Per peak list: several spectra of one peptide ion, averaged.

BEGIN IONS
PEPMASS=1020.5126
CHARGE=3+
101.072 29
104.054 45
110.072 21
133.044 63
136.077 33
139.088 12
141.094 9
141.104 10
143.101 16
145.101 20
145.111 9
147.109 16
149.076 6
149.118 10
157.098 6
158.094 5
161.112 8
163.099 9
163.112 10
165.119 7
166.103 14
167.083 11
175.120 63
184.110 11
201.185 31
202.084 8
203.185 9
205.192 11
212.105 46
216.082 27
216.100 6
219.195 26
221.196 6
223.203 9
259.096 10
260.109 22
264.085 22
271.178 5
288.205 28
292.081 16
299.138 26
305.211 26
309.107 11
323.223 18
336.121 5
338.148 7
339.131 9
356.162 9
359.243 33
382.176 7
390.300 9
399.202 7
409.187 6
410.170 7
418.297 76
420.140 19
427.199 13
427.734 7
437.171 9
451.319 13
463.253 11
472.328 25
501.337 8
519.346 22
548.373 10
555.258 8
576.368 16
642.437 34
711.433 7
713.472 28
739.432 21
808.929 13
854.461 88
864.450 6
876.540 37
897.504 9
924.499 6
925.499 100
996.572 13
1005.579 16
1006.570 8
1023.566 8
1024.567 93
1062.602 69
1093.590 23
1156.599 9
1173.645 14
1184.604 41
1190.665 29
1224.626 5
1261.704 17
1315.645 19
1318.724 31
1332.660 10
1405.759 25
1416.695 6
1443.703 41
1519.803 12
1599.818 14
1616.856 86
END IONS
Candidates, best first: {"[+304.2054]-LTGYDAVC[+57.0215]MQPNSGAQGEYAGLLAIR": 0.99}
Chemical formula: C125[13C]7H211N36[15N]O42S2
Calculated monoisotopic mass: 3058.5159 Da
Bond coverage: 24 of 25
Protein match: Glycine dehydrogenase (decarboxylating) (gcvP, P33195)
Position in protein: 559-584
Labelled peaks: [(925.499, "b6"), (1024.567, "b7"), (854.461, "b5"), (1616.856, "y16"), (418.297, "b1"), (1062.602, "y10"), (133.044, "immonium C(cam)"), (175.120, "y1"), (212.105, "int PN"), (104.054, "immonium M"), (1443.703, "b10"), (1184.604, "b8"), (876.540, "y8"), (642.437, "y6"), (359.243, "y3"), (136.077, "immonium Y"), (1318.724, "y13"), (1190.665, "y11"), (101.072, "immonium Q"), (288.205, "y2"), (713.472, "y7"), (299.138, "int PNS"), (305.211, "intact tag"), (472.328, "y4"), (1405.759, "y14"), (519.346, "b2"), (260.109, "int VC[+57.0215]"), (264.085, "int C[+57.0215]M-CO"), (739.432, "b4"), (420.140, "int C[+57.0215]MQ"), (1315.645, "b9"), (1261.704, "y12"), (292.081, "int C[+57.0215]M"), (576.368, "b3"), (1005.579, "y9"), (1599.818, "y16-NH3"), (1173.645, "y11-NH3"), (427.199, "int QPNS"), (808.929, "y16 2+"), (996.572, "a7"), (1519.803, "y15"), (184.110, "int PN-CO"), (548.373, "a3"), (390.300, "a1"), (1156.599, "a8"), (897.504, "a6"), (437.171, "int TGYD"), (356.162, "int PNSG"), (1006.570, "b7-H2O"), (555.258, "int PNSGAQ"), (202.084, "int NS"), (501.337, "b2-H2O"), (711.433, "a4"), (864.450, "y17-NH3 2+"), (216.100, "int SGA"), (271.178, "y2-NH3"), (336.121, "int GYD"), (158.094, "y1-NH3")]

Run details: The specimen is from Escherichia coli. Precursor fragmentation: HCD.